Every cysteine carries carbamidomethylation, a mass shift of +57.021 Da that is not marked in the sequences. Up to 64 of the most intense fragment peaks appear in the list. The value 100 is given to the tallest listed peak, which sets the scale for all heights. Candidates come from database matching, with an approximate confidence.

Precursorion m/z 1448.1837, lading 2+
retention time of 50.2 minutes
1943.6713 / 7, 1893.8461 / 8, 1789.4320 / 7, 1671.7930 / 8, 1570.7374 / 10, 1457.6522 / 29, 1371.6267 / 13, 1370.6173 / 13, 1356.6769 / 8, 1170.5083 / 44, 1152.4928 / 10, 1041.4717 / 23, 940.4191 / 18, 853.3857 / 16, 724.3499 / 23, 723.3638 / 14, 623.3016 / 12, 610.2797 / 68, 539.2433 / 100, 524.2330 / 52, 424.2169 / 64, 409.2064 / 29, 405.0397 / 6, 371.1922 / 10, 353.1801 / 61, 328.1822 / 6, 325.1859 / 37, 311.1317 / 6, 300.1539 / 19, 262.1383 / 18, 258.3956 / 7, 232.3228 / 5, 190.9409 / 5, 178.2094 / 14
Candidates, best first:
#1 (-17.03)-QGALADAIGTSQQTISSIETSETVDFDK, 0.99
Calculated monoisotopic mass: 2894.3669 Da
Precursor error: -4.9 ppm
Explained intensity: 90%
Cleavages seen: 18 of 27
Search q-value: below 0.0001
Order not shown by the fragments: Q1-L4, G9-Q13, S17-I18, D27-K28
Fragment annotation: {"262.1383": "y2", "300.1539": "int LAD", "325.1859": "a4", "353.1801": "b4", "371.1922": "int ALAD", "409.2064": "y3", "424.2169": "b5", "524.2330": "y4", "539.2433": "b6", "610.2797": "b7", "623.3016": "y5", "723.3638": "b8", "724.3499": "y6", "853.3857": "y7", "940.4191": "y8", "1041.4717": "y9", "1152.4928": "y10-H2O", "1170.5083": "y10", "1370.6173": "y12", "1371.6267": "y12 13C", "1457.6522": "y13", "1570.7374": "y14", "1671.7930": "y15"}

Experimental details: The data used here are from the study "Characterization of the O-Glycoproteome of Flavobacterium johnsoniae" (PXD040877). The sample is from Flavobacterium johnsoniae UW101. Experimental condition: strain: UW101; material: soluble fraction; extract: SDS-PAGE gel bands, trypsin digest. Cleavage enzyme: trypsin. Spectra from Orbitrap Fusion Lumos.